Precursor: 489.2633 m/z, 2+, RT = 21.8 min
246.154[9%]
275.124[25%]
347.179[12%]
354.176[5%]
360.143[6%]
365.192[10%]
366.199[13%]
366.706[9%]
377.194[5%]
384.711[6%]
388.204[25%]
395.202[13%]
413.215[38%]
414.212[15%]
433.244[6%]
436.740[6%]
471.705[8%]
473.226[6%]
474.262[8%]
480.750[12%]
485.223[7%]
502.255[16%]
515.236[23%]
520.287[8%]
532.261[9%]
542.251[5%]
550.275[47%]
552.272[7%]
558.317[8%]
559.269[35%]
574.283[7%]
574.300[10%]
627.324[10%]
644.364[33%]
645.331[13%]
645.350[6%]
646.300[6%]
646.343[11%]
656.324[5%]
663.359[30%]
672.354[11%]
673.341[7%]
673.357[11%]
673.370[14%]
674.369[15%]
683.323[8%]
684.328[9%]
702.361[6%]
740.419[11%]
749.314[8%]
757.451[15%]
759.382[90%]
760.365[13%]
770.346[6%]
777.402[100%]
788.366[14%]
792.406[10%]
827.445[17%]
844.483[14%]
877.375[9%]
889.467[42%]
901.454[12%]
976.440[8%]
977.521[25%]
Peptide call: SLNLHHGLS (0.99)
PTMs: none
Calculated monoisotopic mass: 976.5090 Da
Intensity explained: 31%
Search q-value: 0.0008
Protein: Ribonucleoside-diphosphate reductase (CCNA_03607, A0A0H3CC10)
Residues: 219-227
Observed mass: 976.512 Da
Order not shown by the fragments: S1-L2, H6-L8
Assignments: 365.192 -> internal NLH; 395.202 -> y4-H2O; 413.215 -> y4; 436.740 -> b8²⁺; 480.750 -> p-NH3²⁺; 502.255 -> internal NLHH; 532.261 -> y5-H2O; 550.275 -> y5; 645.350 -> y6-H2O; 663.359 -> y6; 777.402 -> y7; 977.521 -> p

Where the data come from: In terms of species, the sample is from Caulobacter vibrioides NA1000. Conditions of this sample: strain: NA1000; material: whole cells. Digestion protease: trypsin. Spectrometer: timsTOF Pro.